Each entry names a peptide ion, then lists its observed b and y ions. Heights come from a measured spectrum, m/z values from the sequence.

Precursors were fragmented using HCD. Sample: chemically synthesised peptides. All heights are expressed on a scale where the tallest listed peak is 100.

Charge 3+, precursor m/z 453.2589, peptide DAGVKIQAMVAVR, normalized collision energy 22
picco 175.119 int. 6 = y1 / picco 187.071 int. 15 = b2 / picco 222.650 int. 3 = y4^2 / picco 244.093 int. 3 = b3 / picco 274.187 int. 3 = y2 / picco 288.170 int. 3 = y5^2 /
picco 343.161 int. 1 = b4 / picco 345.224 int. 16 = y3 / picco 356.703 int. 1 = b7^2 / picco 392.222 int. 4 = b8^2 / picco 444.293 int. 27 = y4 / picco 508.308 int. 100 = y9^2 /
picco 557.842 int. 4 = y10^2 / picco 575.333 int. 11 = y5 / picco 584.340 int. 1 = b6 / picco 586.353 int. 74 = y11^2 / picco 646.370 int. 9 = y6 / picco 712.399 int. 3 = b7 /
picco 774.429 int. 4 = y7 / picco 783.436 int. 12 = b8 / picco 887.513 int. 3 = y8 / picco 914.476 int. 3 = b9 / picco 1015.608 int. 2 = y9

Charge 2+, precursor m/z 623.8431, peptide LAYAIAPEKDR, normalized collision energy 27
picco 175.119 int. 11 = y1 / picco 185.128 int. 18 = b2 / picco 290.146 int. 2 = y2 / picco 322.672 int. 4 = y5^2 / picco 348.192 int. 39 = b3 / picco 358.190 int. 4 = y6^2 /
picco 414.732 int. 6 = y7^2 / picco 418.241 int. 5 = y3 / picco 419.229 int. 54 = b4 / picco 450.251 int. 19 = y8^2 / picco 531.783 int. 89 = y9^2 / picco 547.283 int. 2 = y4 /
picco 567.301 int. 26 = y10^2 / picco 603.350 int. 11 = b6 / picco 644.336 int. 90 = y5 / picco 715.373 int. 100 = y6 / picco 828.457 int. 61 = y7 / picco 829.445 int. 18 = b8 /
picco 899.495 int. 38 = y8 / picco 1062.558 int. 23 = y9 / picco 1072.567 int. 7 = b10 / picco 1133.595 int. 4 = y10

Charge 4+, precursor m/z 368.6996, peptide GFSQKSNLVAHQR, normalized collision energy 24
picco 175.119 int. 42 = y1 / picco 205.097 int. 18 = b2 / picco 220.622 int. 17 = y3^2 / picco 256.140 int. 24 = y4^2 / picco 303.178 int. 39 = y2 / picco 305.675 int. 18 = y5^2 /
picco 351.537 int. 7 = y9^3 / picco 362.217 int. 9 = y6^2 / picco 423.234 int. 100 = y11^3 / picco 440.236 int. 36 = y3 / picco 462.754 int. 21 = y8^2 / picco 511.274 int. 95 = y4 /
picco 526.802 int. 58 = y9^2 / picco 610.342 int. 17 = y5

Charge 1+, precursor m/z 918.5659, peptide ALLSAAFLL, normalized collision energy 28
picco 185.128 int. 12 = b2 / picco 245.186 int. 11 = y2 / picco 298.213 int. 21 = b3 / picco 385.245 int. 16 = b4 / picco 456.282 int. 26 = b5 / picco 527.319 int. 71 = b6 /
picco 674.387 int. 100 = b7 / picco 787.471 int. 32 = b8

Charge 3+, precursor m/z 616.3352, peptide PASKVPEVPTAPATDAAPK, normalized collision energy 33
picco 147.113 int. 7 = y1 / picco 169.097 int. 16 = b2 / picco 242.150 int. 2 = b5^2 / picco 244.166 int. 29 = y2 / picco 256.129 int. 6 = b3 / picco 290.676 int. 2 = b6^2 /
picco 315.203 int. 9 = y3 / picco 355.198 int. 23 = b7^2 / picco 384.224 int. 18 = b4 / picco 385.706 int. 48 = y8^2 / picco 386.240 int. 11 = y4 / picco 404.732 int. 18 = b8^2 /
picco 421.224 int. 6 = y9^2 / picco 453.258 int. 6 = b9^2 / picco 471.748 int. 1 = y10^2 / picco 483.293 int. 27 = b5 / picco 501.267 int. 5 = y5 / picco 503.782 int. 5 = b10^2 /
picco 520.275 int. 31 = y11^2 / picco 539.301 int. 4 = b11^2 / picco 569.809 int. 2 = y12^2 / picco 580.345 int. 4 = b6 / picco 602.314 int. 14 = y6 / picco 673.352 int. 16 = y7 /
picco 709.388 int. 21 = b7 / picco 770.404 int. 100 = y8 / picco 808.456 int. 45 = b8 / picco 841.441 int. 27 = y9 / picco 942.489 int. 20 = y10 / picco 1006.557 int. 1 = b10 /
picco 1039.542 int. 31 = y11 / picco 1077.594 int. 5 = b11 / picco 1364.706 int. 2 = y14

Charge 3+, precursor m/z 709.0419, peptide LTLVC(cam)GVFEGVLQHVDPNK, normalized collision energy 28
picco 147.113 int. 5 = y1 / picco 215.139 int. 34 = b2 / picco 261.156 int. 6 = y2 / picco 328.223 int. 15 = b3 / picco 358.208 int. 57 = y3 / picco 427.292 int. 10 = b4 /
picco 473.235 int. 12 = y4 / picco 553.801 int. 4 = y10^2 / picco 572.304 int. 7 = y5 / picco 587.322 int. 4 = b5 / picco 618.323 int. 3 = y11^2 / picco 644.344 int. 3 = b6 /
picco 691.857 int. 21 = y12^2 / picco 741.391 int. 8 = y13^2 / picco 769.902 int. 36 = y14^2 / picco 837.421 int. 7 = y7 / picco 849.917 int. 100 = y15^2 / picco 884.459 int. 3 = b16^2 /
picco 899.451 int. 42 = y16^2 / picco 950.505 int. 16 = y8 / picco 955.993 int. 27 = y17^2 / picco 1006.517 int. 10 = y18^2 / picco 1106.595 int. 7 = y10 / picco 1235.638 int. 4 = y11 /
picco 1382.706 int. 8 = y12

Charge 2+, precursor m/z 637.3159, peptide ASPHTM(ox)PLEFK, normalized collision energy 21
picco 147.113 int. 3 = y1 / picco 159.076 int. 3 = b2 / picco 294.181 int. 12 = y2 / picco 393.188 int. 3 = b4 / picco 423.224 int. 3 = y3 / picco 494.236 int. 3 = b5 /
picco 509.755 int. 5 = y8^2 / picco 558.281 int. 100 = y9^2 / picco 601.797 int. 6 = y10^2 / picco 633.361 int. 3 = y5 / picco 641.271 int. 5 = b6 / picco 780.396 int. 4 = y6 /
picco 881.444 int. 8 = y7 / picco 980.451 int. 7 = b9 / picco 1018.503 int. 2 = y8 / picco 1127.519 int. 3 = b10